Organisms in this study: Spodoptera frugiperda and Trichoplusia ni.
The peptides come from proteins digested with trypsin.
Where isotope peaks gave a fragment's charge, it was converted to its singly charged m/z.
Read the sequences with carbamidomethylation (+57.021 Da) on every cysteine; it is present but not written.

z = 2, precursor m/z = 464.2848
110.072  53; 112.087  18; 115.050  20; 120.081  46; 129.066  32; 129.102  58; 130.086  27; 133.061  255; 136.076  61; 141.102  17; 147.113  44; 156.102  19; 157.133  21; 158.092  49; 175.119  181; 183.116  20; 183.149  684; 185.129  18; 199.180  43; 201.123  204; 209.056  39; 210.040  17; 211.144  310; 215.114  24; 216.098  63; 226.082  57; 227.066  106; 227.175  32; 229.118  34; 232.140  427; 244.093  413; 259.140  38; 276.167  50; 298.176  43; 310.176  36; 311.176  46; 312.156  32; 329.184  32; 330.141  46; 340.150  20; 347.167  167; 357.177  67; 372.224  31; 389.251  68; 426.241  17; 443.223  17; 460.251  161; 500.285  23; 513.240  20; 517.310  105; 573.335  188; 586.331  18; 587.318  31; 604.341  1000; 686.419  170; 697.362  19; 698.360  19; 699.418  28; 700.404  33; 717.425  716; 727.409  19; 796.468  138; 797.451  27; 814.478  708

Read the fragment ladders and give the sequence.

The neutral mass is 926.555 Da for the 2+ precursor at m/z 464.2848.

The y-ion series, read from the C-terminus, with a start of 19.018 (water plus a proton):
y1 175.119: +156.101 = R
y2 276.167: +101.048 = T
y3 389.251: +113.084 = L/I
y4 517.310: +128.059 = Q
y5 604.341: +87.031 = S
y6 717.425: +113.084 = L/I
y7 814.478: +97.053 = P
MH+ exceeds the last y ion by 113.08, corresponding to L/I

It matches LPLSQLTR, which is 926.555 Da by calculation. The mass differences alone cannot distinguish L from I.

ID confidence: 0.99
Matched peaks:
ion	m/z
Imm-R-NH3	112.087
y_1-NH3	158.092
y_1	175.119
a_2	183.149
LS internal	201.123
b_2	211.144
SQ internal	216.098
y_2-NH3	259.140
y_2	276.167
PLS internal	298.176
LSQ internal	329.184
y_3-NH3	372.224
y_3	389.251
y_4-NH3	500.285
y_4	517.310
y_5-H2O	586.331
y_5-NH3	587.318
y_5	604.341
y_6-H2O	699.418
y_6-NH3	700.404
y_6	717.425
y_7-H2O	796.468
y_7-NH3	797.451
y_7	814.478